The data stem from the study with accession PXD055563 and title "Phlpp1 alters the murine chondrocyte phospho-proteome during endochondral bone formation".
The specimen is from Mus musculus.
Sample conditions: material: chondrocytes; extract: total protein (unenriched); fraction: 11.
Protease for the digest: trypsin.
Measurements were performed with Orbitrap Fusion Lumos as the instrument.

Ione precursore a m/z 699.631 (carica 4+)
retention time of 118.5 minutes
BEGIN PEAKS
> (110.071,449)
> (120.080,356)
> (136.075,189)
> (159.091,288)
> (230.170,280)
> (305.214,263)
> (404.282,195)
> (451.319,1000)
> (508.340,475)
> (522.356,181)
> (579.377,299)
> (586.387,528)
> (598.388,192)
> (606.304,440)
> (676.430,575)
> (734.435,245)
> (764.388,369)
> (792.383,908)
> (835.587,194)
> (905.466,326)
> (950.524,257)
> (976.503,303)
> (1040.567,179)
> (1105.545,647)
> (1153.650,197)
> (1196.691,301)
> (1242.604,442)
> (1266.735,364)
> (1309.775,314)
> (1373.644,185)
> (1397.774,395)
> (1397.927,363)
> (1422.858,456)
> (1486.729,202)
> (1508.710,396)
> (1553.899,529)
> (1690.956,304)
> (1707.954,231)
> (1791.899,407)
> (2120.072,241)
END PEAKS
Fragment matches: no ion series assigned
Interpretation: no confident match
Precursor neutral mass: 2794.495 Da